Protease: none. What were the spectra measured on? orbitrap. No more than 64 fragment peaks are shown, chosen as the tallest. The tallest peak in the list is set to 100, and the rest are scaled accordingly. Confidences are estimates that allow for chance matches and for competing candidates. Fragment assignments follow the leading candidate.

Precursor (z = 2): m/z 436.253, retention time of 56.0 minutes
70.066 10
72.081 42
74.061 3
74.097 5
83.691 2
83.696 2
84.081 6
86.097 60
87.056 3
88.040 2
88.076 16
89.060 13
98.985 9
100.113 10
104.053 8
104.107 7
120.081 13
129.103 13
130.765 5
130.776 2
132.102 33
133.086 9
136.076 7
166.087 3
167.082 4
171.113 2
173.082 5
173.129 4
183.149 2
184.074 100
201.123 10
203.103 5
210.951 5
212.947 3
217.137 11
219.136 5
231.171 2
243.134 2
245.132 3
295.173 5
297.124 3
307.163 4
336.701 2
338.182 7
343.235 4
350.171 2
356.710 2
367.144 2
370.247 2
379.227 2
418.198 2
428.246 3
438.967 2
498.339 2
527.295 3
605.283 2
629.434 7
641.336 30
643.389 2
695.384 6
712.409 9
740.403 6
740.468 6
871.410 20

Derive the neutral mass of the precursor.
870.491 Da, obtained as 2 × (m/z − 1.00728).

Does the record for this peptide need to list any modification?
No, none to report.

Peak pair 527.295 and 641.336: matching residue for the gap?
The peaks are 114.041 apart, matching asparagine (N) with residue mass 114.043.

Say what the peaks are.
y1 (132.102) | y2 (231.171) | y6 (643.389) | b5 (527.295) | b6 (641.336) | b7 (740.403) | a1 (88.040) | a2 (201.123) | a7 (712.409) | imm V (72.081) | imm L/I (86.097) | imm N (87.056)

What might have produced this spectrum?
{"DLRAANVL": "85%"}